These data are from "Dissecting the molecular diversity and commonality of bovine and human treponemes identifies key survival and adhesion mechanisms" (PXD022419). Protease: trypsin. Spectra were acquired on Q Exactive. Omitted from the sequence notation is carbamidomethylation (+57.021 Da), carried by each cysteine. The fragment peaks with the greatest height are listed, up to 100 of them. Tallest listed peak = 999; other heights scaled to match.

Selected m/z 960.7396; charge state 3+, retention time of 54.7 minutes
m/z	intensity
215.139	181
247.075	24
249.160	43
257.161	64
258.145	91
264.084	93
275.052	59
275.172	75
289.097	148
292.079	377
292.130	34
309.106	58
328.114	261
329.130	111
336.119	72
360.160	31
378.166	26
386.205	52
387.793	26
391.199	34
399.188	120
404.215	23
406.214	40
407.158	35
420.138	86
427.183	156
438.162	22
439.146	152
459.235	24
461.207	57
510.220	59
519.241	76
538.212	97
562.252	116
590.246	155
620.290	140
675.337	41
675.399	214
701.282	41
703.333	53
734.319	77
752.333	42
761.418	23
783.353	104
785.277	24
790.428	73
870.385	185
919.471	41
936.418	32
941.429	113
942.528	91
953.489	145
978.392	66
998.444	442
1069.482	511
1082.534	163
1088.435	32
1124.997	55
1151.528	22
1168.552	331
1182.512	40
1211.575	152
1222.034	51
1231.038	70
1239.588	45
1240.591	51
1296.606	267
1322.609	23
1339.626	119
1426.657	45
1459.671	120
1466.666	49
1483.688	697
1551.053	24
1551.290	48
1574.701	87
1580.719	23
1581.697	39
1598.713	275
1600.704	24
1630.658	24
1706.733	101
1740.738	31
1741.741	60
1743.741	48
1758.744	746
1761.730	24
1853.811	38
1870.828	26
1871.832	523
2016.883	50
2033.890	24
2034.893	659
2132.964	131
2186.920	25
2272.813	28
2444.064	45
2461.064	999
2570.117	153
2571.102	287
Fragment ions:
| m/z | ion |
|---|---|
| 275.17 | y2 +QK |
| 406.21 | y3 +M |
| 675.40 | y5 +RL |
| 790.43 | y6 +D |
| 953.49 | y7 +Y |
| 1082.53 | y8 +E |
| 1211.58 | y9 +E |
| 1339.63 | y10 +Q |
| 1426.66 | y11 +S |
| 1483.69 | y12 +G |
| 1598.71 | y13 +D |
| 1758.74 | y14 +C |
| 1871.83 | y15 +L |
| 936.42 | y15^2 |
| 2034.89 | y16 +Y |
| 1125.00 | y18^2 +DV |
| 1182.51 | y19^2 +D |
| 2461.06 | y20 +P |
| 1231.04 | y20^2 |
| 292.08 | b2 +MC |
| 420.14 | b3 +Q |
| 257.16 | y2-H2O |
| 258.15 | y2-NH3 |
| 1322.61 | y10-NH3 |
| 1466.67 | y12-NH3 |
| 1581.70 | y13-NH3 |
| 1740.74 | y14-H2O |
| 1853.81 | y15-H2O |
| 2016.88 | y16-H2O |
| 1222.03 | y20-H2O^2 |
| 2571.10 | y21-H2O |
| 264.08 | a2 |
| 289.10 | internal-CQ |
| 328.11 | internal-PDD |
| 378.17 | internal-DVY |
| 427.18 | internal-PDDV |
| 590.25 | internal-PDDVY |
| 703.33 | internal-PDDVYL |
| 1741.74 | y14-H2O+i |
Assignment: MCQPDDVYLCDGSQEEYDRLMQK [0.99]
Modifications: only the fixed ones | Calculated mass: 2879.1871 Da | Precursor mass error: +3.4 ppm | Share of listed intensity explained: 58% | Bonds covered: 18 of 22 | Observed mass: 2879.197 Da | Order not shown by the fragments: M1-C2, D6-V7, R19-L20, Q22-K23
Probably mixed in: TIMDYGAVAGASYTDEQK, charge 2, m/z 960.44; its peaks: b2 215.14, y3 404.22, b4 461.21, y4 519.24, y5 620.29, b7 752.33, y6 783.35, y7 870.39, y8 941.43, y9 998.44, y10 1069.48, y11 1168.55, y12 1239.59, y13 1296.61, y14 1459.67, y15 1574.70